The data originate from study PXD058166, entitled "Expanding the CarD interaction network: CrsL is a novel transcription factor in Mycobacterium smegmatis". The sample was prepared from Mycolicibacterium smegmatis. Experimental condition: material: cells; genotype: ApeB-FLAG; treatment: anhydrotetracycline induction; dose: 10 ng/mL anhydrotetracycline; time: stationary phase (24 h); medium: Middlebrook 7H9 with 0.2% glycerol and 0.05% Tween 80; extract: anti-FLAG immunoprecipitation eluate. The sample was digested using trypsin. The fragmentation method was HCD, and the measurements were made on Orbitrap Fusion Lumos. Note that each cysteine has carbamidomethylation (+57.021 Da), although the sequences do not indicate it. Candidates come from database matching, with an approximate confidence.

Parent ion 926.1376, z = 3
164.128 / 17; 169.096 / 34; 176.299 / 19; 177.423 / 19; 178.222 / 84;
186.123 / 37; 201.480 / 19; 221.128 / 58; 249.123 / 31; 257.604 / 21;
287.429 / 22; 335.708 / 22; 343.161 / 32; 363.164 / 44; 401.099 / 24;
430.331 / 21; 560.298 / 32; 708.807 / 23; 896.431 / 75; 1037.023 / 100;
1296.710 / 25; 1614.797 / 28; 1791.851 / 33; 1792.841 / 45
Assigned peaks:
| m/z | ion |
|---|---|
| 560.298 | y_5 |
| 1791.851 | y_15 |
| 896.431 | y_15^2+ |
| 1037.023 | y_18^2+ |
| 249.123 | b_2 |
| 363.164 | b_3 |
| 221.128 | a_2 |
| 169.096 | internal PA |
| 343.161 | internal NVE |
| 1792.841 | y_15 M+1 |
Peptide candidates:
* TFNVEIPAIPYEELEKLDDEGQVK, about even